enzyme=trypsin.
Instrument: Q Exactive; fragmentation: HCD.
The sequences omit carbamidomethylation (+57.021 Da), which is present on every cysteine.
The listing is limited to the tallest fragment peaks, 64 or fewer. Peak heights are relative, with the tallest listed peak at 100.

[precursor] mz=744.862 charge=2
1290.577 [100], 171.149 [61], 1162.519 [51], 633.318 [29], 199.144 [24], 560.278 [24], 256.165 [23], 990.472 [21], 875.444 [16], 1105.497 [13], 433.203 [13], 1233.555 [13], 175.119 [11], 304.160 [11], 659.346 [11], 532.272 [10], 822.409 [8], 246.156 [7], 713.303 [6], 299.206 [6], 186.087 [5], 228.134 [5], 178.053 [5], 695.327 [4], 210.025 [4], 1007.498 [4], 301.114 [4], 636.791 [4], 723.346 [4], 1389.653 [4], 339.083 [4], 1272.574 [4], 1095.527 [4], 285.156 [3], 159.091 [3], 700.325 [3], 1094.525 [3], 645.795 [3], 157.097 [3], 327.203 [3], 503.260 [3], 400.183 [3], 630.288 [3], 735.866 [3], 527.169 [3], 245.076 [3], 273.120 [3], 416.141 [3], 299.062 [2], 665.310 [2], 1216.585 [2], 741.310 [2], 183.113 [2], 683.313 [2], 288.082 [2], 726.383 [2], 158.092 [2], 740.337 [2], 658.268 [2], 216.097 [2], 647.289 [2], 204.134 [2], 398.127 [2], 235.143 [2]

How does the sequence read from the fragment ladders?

The neutral mass calculated from the precursor m/z 744.862 and charge 2+ is 1487.709 Da.

Starting from water plus a proton (19.018), the y series reads from the C-terminus:
y1 175.119: +156.101 = R
y2 304.160: +129.041 = E
y3 433.203: +129.043 = E
y4 532.272: +99.069 = V
y5 633.318: +101.046 = T
y7 875.444: +242.126 = a gap that may be E + L/I, or K + N (this step gives no order)
y8 990.472: +115.028 = D
y9 1105.497: +115.025 = D
y10 1162.519: +57.022 = G
y11 1233.555: +71.036 = A
y12 1290.577: +57.022 = G
y13 1389.653: +99.076 = V
Interval from the last y ion to the full peptide (MH+): 99.06 = V

From a start of one proton (1.007), the b ions read from the N-terminal end:
b2 199.144: +198.137 = a mass that would fit V + V
b3 256.165: +57.021 = G
b4 327.203: +71.038 = A

Result: VVGAGDD(242.126 Da)TVEER, incomplete where a mass is shown.

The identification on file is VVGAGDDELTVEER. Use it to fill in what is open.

EL weighs 242.127, for the gap of 242.126.
Total: 1487.710 Da calculated, 1487.709 Da from the precursor.

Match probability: 99%
Ion assignments: internal VG at 157.097, y1-NH3 at 158.092, a2 at 171.149, y1 at 175.119, internal GAG at 186.087, b2 at 199.144, internal VGA at 228.134, internal DE at 245.076, b3 at 256.165, internal VGAG at 285.156, internal GDD at 288.082, a4 at 299.206, internal GAGD at 301.114, y2 at 304.160, b4 at 327.203, y3 at 433.203, y4 at 532.272, y5 at 633.318, y12-H2O++ at 636.791, y12++ at 645.795, y13++ at 695.327, y7 at 875.444, y8 at 990.472, y9 at 1105.497, y10 at 1162.519, y11 at 1233.555, y12-H2O at 1272.574, y12 at 1290.577, y13 at 1389.653